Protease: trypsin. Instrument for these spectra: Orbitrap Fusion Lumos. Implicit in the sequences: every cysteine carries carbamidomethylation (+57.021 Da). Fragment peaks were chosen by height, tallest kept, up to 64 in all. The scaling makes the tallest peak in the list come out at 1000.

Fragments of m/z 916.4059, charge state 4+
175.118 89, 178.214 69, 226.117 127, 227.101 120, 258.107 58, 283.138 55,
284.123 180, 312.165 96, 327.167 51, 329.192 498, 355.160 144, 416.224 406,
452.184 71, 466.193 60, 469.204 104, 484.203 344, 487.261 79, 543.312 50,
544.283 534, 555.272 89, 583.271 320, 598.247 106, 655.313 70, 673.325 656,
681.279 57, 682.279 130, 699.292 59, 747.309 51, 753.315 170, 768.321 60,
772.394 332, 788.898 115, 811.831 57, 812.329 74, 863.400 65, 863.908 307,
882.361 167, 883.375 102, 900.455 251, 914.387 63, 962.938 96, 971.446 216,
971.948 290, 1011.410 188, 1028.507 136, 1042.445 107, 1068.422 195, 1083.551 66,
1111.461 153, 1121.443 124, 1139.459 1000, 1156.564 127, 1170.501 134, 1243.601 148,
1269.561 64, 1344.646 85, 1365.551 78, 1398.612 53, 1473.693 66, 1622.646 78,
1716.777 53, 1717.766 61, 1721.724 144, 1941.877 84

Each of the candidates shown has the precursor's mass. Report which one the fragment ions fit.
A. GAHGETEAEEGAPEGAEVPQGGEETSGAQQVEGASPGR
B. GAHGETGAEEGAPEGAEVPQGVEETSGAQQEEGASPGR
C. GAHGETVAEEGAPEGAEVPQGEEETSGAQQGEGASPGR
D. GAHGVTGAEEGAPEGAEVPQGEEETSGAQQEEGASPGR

Answer: A
b and y ion matches: 27 for A, 7 for B, 7 for C and 7 for D.

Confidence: firm, 99%
Peak annotations: y1 at 175.118 | PQ internal at 226.117 | PE internal at 227.101 | EGA internal at 258.107 | PQG internal at 283.138 | PEG internal at 284.123 | y3-17 at 312.165 | y3 at 329.192 | EGAP internal at 355.160 | y4 at 416.224 | b5 at 452.184 | PQGGE internal at 469.204 | PEGAE internal at 484.203 | y5 at 487.261 | y6 at 544.283 | PEGAEV internal at 583.271 | PQGGEE internal at 598.247 | y7-18 at 655.313 | y7 at 673.325 | b7 at 682.279 | b16(2+) at 747.309 | b8 at 753.315 | y8 at 772.394 | b17(2+) at 811.831 | b17(2+) M+1 at 812.329 | b9 at 882.361 | y9 at 900.455 | y20-17(2+) at 962.938 | y20(2+) at 971.446 | y20(2+) M+1 at 971.948 | y10 at 1028.507 | b11 at 1068.422 | a12 at 1111.461 | b12-18 at 1121.443 | b12 at 1139.459 | y12 at 1156.564 | y13 at 1243.601 | y14 at 1344.646 | b14 at 1365.551 | y15 at 1473.693 | b17 at 1622.646 | y18 at 1716.777 | y18 M+1 at 1717.766 | b18 at 1721.724 | y20 at 1941.877